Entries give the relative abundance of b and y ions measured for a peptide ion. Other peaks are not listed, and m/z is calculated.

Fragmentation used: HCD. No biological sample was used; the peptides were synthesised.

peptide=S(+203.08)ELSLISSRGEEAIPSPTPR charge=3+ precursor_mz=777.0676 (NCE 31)
175.119 40 y1
327.682 150 y6++
470.272 120 y4
654.357 999 y6
742.379 150 y14++
798.921 220 y15++
838.478 80 y8
855.463 120 y16++
898.979 330 y17++
955.521 420 y18++
1153.585 50 y11

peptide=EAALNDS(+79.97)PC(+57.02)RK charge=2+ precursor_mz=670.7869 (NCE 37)
147.113 120 y1
201.087 519 b2
272.124 789 b3
303.214 100 y2
535.228 100 y8++
560.297 999 y4
956.366 180 y7

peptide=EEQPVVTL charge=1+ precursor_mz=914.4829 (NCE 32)
233.150 192 y2
259.092 178 b2
332.218 260 y3
387.151 917 b3
484.204 178 b4
528.339 999 y5
583.272 397 b5
682.341 329 b6

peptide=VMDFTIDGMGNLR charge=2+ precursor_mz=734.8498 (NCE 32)
175.119 140 y1
231.116 270 b2
288.203 50 y2
346.143 719 b3
402.246 30 y3
459.267 170 y4
493.212 20 b4
562.282 20 y10++
590.308 80 y5
594.259 40 b5
647.329 999 y6
762.356 959 y7
875.440 659 y8
976.488 699 y9
1123.556 320 y10
1238.583 689 y11
1369.624 70 y12